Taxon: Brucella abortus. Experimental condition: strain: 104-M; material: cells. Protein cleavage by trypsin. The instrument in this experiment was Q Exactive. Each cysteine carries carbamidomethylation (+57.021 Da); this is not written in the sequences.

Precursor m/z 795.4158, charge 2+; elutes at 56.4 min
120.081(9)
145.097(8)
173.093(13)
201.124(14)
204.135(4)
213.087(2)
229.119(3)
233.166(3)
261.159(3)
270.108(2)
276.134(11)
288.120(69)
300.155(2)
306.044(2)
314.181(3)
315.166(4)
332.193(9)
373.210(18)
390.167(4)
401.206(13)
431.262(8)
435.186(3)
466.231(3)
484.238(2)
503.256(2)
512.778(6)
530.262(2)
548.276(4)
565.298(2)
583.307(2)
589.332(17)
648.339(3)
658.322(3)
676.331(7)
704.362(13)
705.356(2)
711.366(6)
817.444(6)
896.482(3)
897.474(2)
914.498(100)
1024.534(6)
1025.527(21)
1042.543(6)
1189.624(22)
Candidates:
1. TADIFQPLDGTVQGK (prob. 0.99)
Modifications: none; Matched intensity: 91%; Bonds covered: 11 of 14; Measured neutral mass: 1588.817 Da
Labelled peaks:
120.081 → Imm-F
145.097 → a2
173.093 → b2
201.124 → TV internal
204.135 → y2
229.119 → DI internal
233.166 → IF-CO internal
261.159 → IF internal
270.108 → b3-H2O
276.134 → FQ internal
288.120 → b3
300.155 → ADI internal
314.181 → y3-H2O
315.166 → y3-NH3
332.193 → y3
373.210 → a4
401.206 → b4
431.262 → y4
484.238 → PLDGT internal
512.778 → y10-H2O²⁺
530.262 → b5-H2O
548.276 → b5
583.307 → PLDGTV internal
589.332 → y6
648.339 → a6
658.322 → b6-H2O
676.331 → b6
704.362 → y7
817.444 → y8
896.482 → y9-H2O
897.474 → y9-NH3
914.498 → y9
1025.527 → y10-NH3
1189.624 → y11